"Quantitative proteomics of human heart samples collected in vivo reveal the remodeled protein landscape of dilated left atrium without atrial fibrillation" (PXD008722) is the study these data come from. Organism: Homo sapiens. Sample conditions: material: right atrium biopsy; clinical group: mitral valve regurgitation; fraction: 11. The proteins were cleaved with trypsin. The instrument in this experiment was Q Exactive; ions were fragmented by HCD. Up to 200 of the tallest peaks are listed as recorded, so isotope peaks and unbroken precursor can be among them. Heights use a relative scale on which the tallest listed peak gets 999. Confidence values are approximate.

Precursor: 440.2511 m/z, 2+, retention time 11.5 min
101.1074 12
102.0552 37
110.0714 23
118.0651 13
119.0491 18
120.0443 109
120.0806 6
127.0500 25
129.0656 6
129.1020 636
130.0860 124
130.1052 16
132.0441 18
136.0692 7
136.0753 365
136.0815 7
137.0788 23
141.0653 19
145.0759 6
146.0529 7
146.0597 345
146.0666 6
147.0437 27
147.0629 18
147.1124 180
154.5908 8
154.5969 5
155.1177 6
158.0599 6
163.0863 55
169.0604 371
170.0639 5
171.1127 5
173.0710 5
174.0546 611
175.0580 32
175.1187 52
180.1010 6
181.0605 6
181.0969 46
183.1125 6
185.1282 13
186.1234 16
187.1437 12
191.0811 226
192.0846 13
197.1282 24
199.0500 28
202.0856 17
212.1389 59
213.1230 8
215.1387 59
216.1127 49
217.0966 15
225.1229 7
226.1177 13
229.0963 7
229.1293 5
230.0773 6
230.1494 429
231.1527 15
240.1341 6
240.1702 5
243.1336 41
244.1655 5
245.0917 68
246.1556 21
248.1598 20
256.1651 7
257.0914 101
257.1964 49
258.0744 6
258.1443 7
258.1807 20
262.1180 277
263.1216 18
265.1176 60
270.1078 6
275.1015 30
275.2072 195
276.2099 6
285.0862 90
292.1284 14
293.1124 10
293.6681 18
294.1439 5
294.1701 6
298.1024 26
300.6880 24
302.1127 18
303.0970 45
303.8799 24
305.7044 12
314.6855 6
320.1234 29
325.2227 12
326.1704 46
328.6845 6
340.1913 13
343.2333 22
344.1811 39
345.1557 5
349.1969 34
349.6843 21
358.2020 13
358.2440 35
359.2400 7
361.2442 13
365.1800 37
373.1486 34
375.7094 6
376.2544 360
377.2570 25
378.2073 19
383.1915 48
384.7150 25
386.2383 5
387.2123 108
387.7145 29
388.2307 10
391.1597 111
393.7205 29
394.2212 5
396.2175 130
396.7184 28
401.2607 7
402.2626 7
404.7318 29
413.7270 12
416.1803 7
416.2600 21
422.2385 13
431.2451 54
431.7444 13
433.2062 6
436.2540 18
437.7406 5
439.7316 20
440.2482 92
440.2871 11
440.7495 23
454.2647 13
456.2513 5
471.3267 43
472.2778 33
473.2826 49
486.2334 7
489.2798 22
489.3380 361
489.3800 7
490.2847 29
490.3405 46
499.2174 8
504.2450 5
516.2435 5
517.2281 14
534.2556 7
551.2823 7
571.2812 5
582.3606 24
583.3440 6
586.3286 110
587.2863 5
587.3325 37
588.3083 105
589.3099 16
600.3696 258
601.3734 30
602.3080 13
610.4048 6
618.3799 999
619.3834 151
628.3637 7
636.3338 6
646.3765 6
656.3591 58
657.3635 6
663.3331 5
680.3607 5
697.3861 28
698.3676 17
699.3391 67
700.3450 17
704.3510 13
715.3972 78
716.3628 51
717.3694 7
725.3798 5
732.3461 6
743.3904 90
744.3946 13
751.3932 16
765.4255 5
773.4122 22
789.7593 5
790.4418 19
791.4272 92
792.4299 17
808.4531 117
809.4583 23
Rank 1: AW(+3.99)EITKK
Confidence: 0.90
Modifications: oxidation to kynurenine on W2 | Molecular formula: C40H66N10O12 | Monoisotopic mass: 878.4862 Da | Intensity explained: 47% | Cleavages seen: 6 of 6 | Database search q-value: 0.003 | Protein: Glycogen phosphorylase, brain form (PYGB, P11216) | Location: 365-371 | Residues whose order the peaks leave open: none
Peak annotations: 101.1074 is imm(K), 102.0552 is imm(E), 129.1020 is y1-H2O, 130.0860 is y1-NH3, 130.1052 is y1-H2O+i, 147.1124 is y1, 257.1964 is y2-H2O, 258.1807 is y2-NH3, 262.1180 is b2, 263.1216 is b2+i, 275.2072 is y2, 276.2099 is y2+i, 300.6880 is y5-H2O^2, 325.2227 is int ITK-H2O, 326.1704 is int EIT-H2O, 343.2333 is int ITK, 344.1811 is int EIT, 358.2440 is y3-H2O, 373.1486 is b3-H2O, 376.2544 is y3, 377.2570 is y3+i, 391.1597 is b3, 396.2175 is y6-NH3^2, 396.7184 is y6-NH3^2+i, 404.7318 is y6^2, 431.2451 is prec-H2O^2, 431.7444 is prec-H2O^2+i, 433.2062 is int W(+3.99)EI, 440.2482 is prec^2, 440.7495 is prec^2+i, 471.3267 is y4-H2O, 472.2778 is int EITK, 486.2334 is b4-H2O, 489.3380 is y4, 490.3405 is y4+i, 504.2450 is b4, 534.2556 is int W(+3.99)EIT, 587.2863 is b5-H2O, 600.3696 is y5-H2O, 601.3734 is y5-H2O+i, 618.3799 is y5, 619.3834 is y5+i, 716.3628 is b6-NH3, 717.3694 is b6-NH3+i, 790.4418 is y6-H2O, 791.4272 is y6-NH3, 792.4299 is y6-NH3+i, 808.4531 is y6, 809.4583 is y6+i